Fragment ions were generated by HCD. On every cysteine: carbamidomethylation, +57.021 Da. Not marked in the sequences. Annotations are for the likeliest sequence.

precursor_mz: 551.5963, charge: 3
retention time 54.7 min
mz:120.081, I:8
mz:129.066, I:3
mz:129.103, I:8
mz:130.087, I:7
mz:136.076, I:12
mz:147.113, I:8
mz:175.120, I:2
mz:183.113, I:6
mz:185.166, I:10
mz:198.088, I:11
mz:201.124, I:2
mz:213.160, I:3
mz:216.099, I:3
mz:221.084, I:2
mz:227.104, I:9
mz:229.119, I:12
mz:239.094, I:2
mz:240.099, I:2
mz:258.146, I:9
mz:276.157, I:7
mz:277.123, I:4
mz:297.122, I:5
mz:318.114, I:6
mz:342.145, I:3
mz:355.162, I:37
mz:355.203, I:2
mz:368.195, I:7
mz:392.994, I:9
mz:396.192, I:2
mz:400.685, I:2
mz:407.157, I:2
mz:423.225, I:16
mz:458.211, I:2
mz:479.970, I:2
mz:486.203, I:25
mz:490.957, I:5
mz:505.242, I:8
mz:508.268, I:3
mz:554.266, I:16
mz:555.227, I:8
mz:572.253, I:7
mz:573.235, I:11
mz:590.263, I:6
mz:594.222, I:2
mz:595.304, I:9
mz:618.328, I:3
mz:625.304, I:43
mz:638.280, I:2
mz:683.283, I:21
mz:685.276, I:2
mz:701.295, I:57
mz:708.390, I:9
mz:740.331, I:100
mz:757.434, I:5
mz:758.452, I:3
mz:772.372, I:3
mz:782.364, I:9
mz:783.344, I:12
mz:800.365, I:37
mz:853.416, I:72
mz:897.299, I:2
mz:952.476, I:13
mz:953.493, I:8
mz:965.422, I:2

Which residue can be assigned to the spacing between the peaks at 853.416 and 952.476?
They sit 99.060 apart, and that matches valine (V) (residue mass 99.068).

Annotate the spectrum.
imm F 120.081
y1-H2O 129.103
y1-NH3 130.087
y1 147.113
internal VL-CO 185.166
internal SQ-H2O 198.088
internal LD-CO 201.124
internal VL 213.160
internal SQ 216.099
b2 227.104
internal LD 229.119
y2-H2O 258.146
y2 276.157
internal DAM 318.114
b3 355.162
y3 423.225
a4 458.211
b4 486.203
y4 554.266
b5-H2O 555.227
b5 573.235
y5 625.304
b6-H2O 683.283
b6 701.295
y6 740.331
a7 772.372
b7-NH3 783.344
b7 800.365
y7 853.416
y8 952.476

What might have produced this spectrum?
{"PEQMSQVLDAMFEK": "99%"}

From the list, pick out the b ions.
b2, b3, b4, b5, b6 and b7.

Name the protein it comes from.
cAMP-dependent protein kinase type II-beta regulatory subunit (PRKAR2B, P31323), residues 160 to 173.

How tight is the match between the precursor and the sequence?
The m/z should be 551.5935 in theory, so the error is +5.1 ppm.

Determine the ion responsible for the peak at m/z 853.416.
For m/z 853.416, the assignment is y7: the last 7 residues (LDAMFEK), charge 1+.